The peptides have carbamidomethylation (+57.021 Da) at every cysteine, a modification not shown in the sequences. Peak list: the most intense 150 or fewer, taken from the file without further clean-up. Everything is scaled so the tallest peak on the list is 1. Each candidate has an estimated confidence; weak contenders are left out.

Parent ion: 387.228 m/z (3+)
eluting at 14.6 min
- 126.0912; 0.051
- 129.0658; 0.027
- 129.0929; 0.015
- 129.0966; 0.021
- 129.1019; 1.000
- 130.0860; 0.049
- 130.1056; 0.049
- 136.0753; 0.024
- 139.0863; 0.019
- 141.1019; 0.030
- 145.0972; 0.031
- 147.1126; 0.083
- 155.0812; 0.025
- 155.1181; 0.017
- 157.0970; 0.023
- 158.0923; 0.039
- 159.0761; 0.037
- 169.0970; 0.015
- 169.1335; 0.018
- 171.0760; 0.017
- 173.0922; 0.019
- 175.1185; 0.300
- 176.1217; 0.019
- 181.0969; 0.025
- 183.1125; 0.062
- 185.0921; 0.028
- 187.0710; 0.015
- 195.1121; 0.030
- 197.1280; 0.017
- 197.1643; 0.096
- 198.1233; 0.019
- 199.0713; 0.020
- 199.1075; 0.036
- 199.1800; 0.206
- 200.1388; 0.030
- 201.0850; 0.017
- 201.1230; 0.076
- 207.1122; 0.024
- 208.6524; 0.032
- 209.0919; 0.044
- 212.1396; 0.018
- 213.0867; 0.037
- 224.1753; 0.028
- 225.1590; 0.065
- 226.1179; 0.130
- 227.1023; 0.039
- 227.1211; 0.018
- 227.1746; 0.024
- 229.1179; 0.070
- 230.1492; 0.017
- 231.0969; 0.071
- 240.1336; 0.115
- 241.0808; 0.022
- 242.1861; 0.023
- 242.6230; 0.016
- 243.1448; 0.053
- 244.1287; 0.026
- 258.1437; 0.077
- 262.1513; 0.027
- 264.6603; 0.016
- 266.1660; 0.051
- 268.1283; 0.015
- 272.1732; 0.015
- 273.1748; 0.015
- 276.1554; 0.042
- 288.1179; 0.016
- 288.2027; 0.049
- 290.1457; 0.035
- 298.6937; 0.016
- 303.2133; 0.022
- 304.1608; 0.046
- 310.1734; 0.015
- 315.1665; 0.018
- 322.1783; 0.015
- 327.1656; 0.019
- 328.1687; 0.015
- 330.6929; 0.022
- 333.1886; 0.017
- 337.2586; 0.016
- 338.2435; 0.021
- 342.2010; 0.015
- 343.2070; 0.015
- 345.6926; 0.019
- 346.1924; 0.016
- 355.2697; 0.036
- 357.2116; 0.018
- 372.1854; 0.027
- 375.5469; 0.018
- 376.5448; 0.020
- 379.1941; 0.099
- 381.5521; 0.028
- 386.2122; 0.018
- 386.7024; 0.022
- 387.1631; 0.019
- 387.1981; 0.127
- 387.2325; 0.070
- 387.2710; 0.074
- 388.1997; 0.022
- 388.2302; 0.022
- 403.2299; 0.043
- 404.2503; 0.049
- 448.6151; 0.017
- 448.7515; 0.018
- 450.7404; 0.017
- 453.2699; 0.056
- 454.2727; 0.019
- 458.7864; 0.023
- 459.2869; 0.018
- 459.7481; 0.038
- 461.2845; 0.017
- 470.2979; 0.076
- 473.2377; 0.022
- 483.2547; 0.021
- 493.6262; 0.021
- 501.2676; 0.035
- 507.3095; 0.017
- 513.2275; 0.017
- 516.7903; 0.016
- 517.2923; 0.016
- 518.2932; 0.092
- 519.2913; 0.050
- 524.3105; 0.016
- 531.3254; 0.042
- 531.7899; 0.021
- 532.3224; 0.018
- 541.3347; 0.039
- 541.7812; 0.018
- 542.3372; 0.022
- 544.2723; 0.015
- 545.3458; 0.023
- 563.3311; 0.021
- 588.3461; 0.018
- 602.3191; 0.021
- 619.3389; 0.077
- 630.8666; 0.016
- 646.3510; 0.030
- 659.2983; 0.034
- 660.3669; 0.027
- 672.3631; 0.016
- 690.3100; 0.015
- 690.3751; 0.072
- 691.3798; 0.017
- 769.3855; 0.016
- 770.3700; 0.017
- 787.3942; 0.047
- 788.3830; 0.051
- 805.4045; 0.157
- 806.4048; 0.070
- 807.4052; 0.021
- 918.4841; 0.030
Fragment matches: 147.1126 [y1 +K]; 276.1554 [y2 +E]; 404.2503 [y3 +K]; 518.2932 [y4 +N]; 619.3389 [y5 +T]; 310.1734 [y5++]; 690.3751 [y6 +A]; 345.6926 [y6++]; 805.4045 [y7 +D]; 918.4841 [y8 +I]; 459.7481 [y8++]; 242.1861 [b2 +KL]; 355.2697 [b3 +I]; 470.2979 [b4 +D]; 541.3347 [b5 +A]; 129.1019 [y1-H2O]; 130.0860 [y1-NH3]; 258.1437 [y2-H2O]; 501.2676 [y4-NH3]; 602.3191 [y5-NH3]; 672.3631 [y6-H2O]; 787.3942 [y7-H2O]; 788.3830 [y7-NH3]; 450.7404 [y8-H2O++]; 224.1753 [b2-H2O]; 225.1590 [b2-NH3]; 337.2586 [b3-H2O]; 338.2435 [b3-NH3]; 169.1335 [b3-H2O++]; 453.2699 [b4-NH3]; 524.3105 [b5-NH3]; 381.5521 [parent-NH3+++]; 288.1179 [int(DAT)]; 342.2010 [int(LID)]; 372.1854 [int(NKE)]; 473.2377 [int(TNKE)]; 130.1056 [y1-H2O isotope]; 346.1924 [y6++ isotope]; 454.2727 [b4-NH3 isotope]; 542.3372 [b5 isotope]; 691.3798 [y6 isotope]; 806.4048 [y7 isotope]; 807.4052 [y7 2nd isotope]
First choice: KLIDATNKEK
Conf.: confident
Modifications: none | Calculated mass: 1158.6608 Da | Share of listed intensity explained: 42% | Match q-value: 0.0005 | Measured neutral mass: 1158.662 Da | Order not shown by the fragments: K1-L2

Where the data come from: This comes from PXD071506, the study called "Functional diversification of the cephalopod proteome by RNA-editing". The study covers Homo sapiens and Doryteuthis pealeii. Digestion of the proteins employed trypsin. The spectra come from Orbitrap Exploris 480, and fragmentation was by HCD.